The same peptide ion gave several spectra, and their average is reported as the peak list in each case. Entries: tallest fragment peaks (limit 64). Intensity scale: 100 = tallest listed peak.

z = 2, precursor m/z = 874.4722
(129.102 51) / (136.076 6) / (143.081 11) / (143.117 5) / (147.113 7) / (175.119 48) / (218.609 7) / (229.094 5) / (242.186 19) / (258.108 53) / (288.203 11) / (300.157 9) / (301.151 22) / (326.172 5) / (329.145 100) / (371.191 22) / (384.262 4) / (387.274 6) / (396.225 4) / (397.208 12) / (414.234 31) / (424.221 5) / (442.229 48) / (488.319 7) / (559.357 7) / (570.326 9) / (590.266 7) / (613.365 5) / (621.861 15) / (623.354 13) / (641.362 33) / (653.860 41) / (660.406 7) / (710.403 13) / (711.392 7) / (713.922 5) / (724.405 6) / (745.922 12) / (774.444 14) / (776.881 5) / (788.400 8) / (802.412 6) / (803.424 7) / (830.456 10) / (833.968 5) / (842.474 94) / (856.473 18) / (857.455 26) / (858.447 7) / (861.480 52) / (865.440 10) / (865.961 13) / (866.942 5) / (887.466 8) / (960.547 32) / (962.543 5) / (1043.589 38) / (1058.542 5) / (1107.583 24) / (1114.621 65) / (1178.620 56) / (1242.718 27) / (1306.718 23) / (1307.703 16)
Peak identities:
  175.119 y1 +R
  288.203 y2 +L
  387.274 y3 +V
  488.319 y4 +T
  559.357 y5 +A
  660.406 y6 +T
  774.444 y7 +N
  861.480 y8 +S
  960.547 y9 +V
  1107.583 y10 +M(+15.99)
  1178.620 y11 +A
  1306.718 y12 +K
  653.860 y12²⁺
  710.403 y13²⁺ +L
  745.922 y14²⁺ +A
  143.081 b2 +AA
  258.108 b3 +D
  329.145 b4 +A
  442.229 b5 +L
  570.326 b6 +K
  641.362 b7 +A
  788.400 b8 +M(+15.99)
  887.466 b9 +V
  1043.589 y10-CH4SO
  1114.621 y11-CH4SO
  1242.718 y12-CH4SO
  621.861 y12-CH4SO²⁺
  713.922 y14-CH4SO²⁺
  424.221 b5-H2O
  623.354 b7-H2O
  724.405 b8-CH4SO
  301.151 a4
  414.234 a5
  613.365 a7
  842.474 p-CH4SO²⁺
  865.961 p-NH3²⁺
  242.186 internal LK
  300.157 internal DAL
  371.191 internal ADAL
  384.262 internal ALKA
  1307.703 y12 M+1
Peptide candidates:
1) AADALKAM(+15.99)VSNTATVLR: near certain, 99%
Mods: oxidation on M8; Chemical formula: C73H130N22O25S; Calculated mass: 1746.9298 Da; Protein: Magnesium-transporting ATPase, P-type 1 (mgtA, P0ABB8); Protein positions: 145-161; Species: Escherichia coli; Order not fixed by the main ion series: none

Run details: Sample organism: Escherichia coli. Ion dissociation was performed by HCD.